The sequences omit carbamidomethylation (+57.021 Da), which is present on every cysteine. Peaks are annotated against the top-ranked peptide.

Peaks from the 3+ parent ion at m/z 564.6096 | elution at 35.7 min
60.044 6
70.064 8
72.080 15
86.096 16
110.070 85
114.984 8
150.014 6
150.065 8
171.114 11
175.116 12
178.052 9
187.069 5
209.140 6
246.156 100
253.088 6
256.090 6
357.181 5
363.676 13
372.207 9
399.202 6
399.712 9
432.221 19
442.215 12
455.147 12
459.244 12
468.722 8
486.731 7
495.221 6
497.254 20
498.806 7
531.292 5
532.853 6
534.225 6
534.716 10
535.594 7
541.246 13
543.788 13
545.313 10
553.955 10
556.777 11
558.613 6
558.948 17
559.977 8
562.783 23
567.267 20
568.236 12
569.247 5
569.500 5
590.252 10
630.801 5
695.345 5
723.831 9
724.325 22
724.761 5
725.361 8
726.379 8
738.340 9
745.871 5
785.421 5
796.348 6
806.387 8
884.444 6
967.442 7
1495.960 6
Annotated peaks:
m/z 175.116: y1 +R
m/z 246.156: y2 +A
m/z 432.221: y4 +AD
m/z 531.292: y5 +V
m/z 725.361: y7 +GH
m/z 442.215: y9^2 +SA
m/z 562.783: y12^2 +GIA
m/z 497.254: y15^3 +DHI
m/z 535.594: y16^3 +D
m/z 455.147: b4
m/z 568.236: b5 +I
m/z 738.340: b7 +GI
m/z 967.442: b10 +ASA
m/z 630.801: b13^2 +GHV
m/z 723.831: b15^2 +AD
m/z 60.044: a1
m/z 558.613: parent-18^3
m/z 171.114: internal-IG
m/z 187.069: internal-AD
m/z 72.080: imm(V)
m/z 86.096: imm(L/I)
m/z 110.070: imm(H)
Call: SDDHIGIASAGHVADAR
Conf.: 0.99
Lower-ranked matches: none close
PTMs: none
Elemental formula: C69H110N24O26
Precursor error: +2.8 ppm
Explained intensity: 53%
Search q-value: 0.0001
Protein match: Proteasome subunit alpha (psmA, I3R3K5)
Protein's organism: Haloferax mediterranei
Measured neutral mass: 1690.807 Da

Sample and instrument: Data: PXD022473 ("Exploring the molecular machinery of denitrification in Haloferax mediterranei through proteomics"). Source organism: Haloferax mediterranei ATCC 33500. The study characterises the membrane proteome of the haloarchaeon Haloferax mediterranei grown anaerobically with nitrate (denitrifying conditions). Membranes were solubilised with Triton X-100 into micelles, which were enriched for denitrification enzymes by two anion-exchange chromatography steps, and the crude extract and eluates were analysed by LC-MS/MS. Sample conditions: strain: R-4 (ATCC 33500); material: membrane fraction (detergent micelles); genotype: wild type; treatment: anaerobic with 50 mM nitrate (denitrifying); time: 6 days anaerobic incubation; medium: 20% salt water with 0.5% yeast extract; extract: Triton X-100 solubilised membrane proteins; method: reversed-phase peptide LC, positive ESI QTOF, Auto MS/MS. The peptides result from digestion with trypsin. How were the ions fragmented? By CID.